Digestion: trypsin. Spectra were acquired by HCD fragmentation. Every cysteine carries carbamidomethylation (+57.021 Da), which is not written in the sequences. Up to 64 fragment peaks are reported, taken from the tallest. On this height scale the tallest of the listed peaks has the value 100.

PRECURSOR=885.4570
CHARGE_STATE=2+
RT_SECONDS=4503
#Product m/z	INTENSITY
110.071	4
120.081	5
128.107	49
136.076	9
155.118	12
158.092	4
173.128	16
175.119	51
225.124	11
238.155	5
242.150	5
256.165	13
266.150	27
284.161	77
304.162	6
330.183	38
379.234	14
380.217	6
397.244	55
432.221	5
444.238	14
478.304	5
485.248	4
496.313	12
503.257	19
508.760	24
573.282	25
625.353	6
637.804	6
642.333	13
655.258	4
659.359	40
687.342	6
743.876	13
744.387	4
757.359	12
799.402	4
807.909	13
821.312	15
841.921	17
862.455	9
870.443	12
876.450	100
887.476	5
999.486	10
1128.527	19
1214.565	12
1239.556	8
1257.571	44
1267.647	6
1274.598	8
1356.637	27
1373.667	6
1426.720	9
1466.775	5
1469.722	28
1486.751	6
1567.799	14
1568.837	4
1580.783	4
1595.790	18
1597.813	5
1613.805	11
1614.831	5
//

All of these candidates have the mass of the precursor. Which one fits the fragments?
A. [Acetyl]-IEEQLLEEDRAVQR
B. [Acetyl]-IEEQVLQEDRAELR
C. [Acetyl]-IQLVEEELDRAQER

[Acetyl]-IQLVEEELDRAQER, candidate C. Matches among the b and y ions: 4 for A, 5 for B and 22 for C.

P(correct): 99%
Ion assignments: 128.107 a1+, 158.092 y1-NH3+, 175.119 y1+, 242.150 int(QL), 256.165 a2+, 266.150 b2-H2O+, 284.161 b2+, 304.162 y2+, 379.234 b3-H2O+, 380.217 b3-NH3+, 397.244 b3+, 432.221 y3+, 444.238 y7++, 478.304 b4-H2O+, 485.248 y4-H2O+, 496.313 b4+, 503.257 y4+, 508.760 y8++, 573.282 y9++, 625.353 b5+, 637.804 y10++, 642.333 y5-NH3+, 659.359 y5+, 687.342 y11++, 743.876 y12++, 757.359 y6-NH3+, 799.402 y13-NH3++, 807.909 y13++, 870.443 y7-NH3+, 876.450 prec-H2O++, 887.476 y7+, 999.486 y8-NH3+, 1128.527 y9-NH3+, 1257.571 y10-NH3+, 1267.647 b10+, 1274.598 y10+, 1356.637 y11-NH3+, 1373.667 y11+, 1469.722 y12-NH3+, 1486.751 y12+, 1567.799 a13+, 1595.790 b13+